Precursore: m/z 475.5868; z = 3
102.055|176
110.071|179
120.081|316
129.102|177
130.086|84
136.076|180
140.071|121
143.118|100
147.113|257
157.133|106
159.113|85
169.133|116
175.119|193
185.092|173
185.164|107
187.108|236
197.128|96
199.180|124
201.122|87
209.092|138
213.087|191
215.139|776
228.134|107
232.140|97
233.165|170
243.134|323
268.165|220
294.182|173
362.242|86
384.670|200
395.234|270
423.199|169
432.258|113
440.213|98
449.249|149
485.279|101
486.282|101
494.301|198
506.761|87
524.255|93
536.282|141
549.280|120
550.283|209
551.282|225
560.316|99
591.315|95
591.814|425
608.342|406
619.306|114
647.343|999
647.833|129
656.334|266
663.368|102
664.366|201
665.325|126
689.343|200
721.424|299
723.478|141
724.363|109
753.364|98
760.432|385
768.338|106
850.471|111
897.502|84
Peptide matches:
1. LEGLDHISQTVGR: very strong
Mods: none
Mass error: -2.4 ppm
Matched intensity: 42%
Backbone bonds with an ion: 10 of 12
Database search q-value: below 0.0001
Fragment annotation: 175.12: y1, 232.14: y2, 432.26: y4, 560.32: y5, 647.34: y6, 760.43: y7, 897.50: y8, 449.25: y8 2+, 506.76: y9 2+, 591.81: y11 2+, 656.33: y12 2+, 243.13: b2, 665.33: b6, 647.83: y12-NH3 2+, 395.23: b4-H2O, 215.14: a2, 423.20: int GLDH, 102.06: imm. E, 110.07: imm. H

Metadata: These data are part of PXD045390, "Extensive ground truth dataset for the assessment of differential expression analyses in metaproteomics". The enzyme used for digestion was trypsin. Fragmentation by HCD; spectra measured on Orbitrap Exploris 480.